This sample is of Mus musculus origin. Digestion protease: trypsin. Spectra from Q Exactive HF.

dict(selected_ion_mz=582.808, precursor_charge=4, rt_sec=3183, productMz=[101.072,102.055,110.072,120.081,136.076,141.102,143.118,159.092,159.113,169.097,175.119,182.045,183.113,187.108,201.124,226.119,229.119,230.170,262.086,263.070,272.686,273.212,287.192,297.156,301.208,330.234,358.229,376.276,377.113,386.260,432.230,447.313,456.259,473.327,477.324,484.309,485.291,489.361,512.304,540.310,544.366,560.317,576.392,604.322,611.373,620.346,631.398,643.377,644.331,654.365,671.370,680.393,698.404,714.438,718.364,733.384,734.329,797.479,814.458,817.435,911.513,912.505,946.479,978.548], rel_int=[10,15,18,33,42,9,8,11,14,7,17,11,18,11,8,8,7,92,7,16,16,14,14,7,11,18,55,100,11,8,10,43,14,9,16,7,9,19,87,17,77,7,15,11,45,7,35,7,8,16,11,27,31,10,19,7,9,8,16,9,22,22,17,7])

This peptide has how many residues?
It contains 18 residues.

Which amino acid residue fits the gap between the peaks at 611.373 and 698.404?
The interval measures 87.031 and matches serine (S), residue mass 87.032.

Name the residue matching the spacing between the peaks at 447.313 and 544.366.
Delta = 97.053; match: proline (P) (residue mass 97.053).

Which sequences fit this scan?
[TMT6plex]-GAPGVSVDM[Oxidation]NITYM[Oxidation]SPAK[TMT6plex] (secure)

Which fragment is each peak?
m/z 136.076: Imm-Y
m/z 141.102: int. AP-CO
m/z 159.113: int. VS-CO
m/z 169.097: int. AP
m/z 187.108: int. VS
m/z 226.119: int. APG
m/z 230.170: whole tag
m/z 262.086: int. M[Oxidation]N
m/z 263.070: int. DM[Oxidation]
m/z 272.686: y3^2
m/z 287.192: b1
m/z 330.234: a2
m/z 358.229: b2
m/z 376.276: y1
m/z 377.113: int. DM[Oxidation]N
m/z 447.313: y2
m/z 484.309: a4
m/z 512.304: b4
m/z 544.366: y3
m/z 611.373: b5
m/z 631.398: y4
m/z 680.393: b6-H2O
m/z 698.404: b6
m/z 714.438: y5-CH4SO
m/z 797.479: b7
m/z 912.505: b8
m/z 978.548: y7-CH4SO

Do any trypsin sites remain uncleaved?
None present.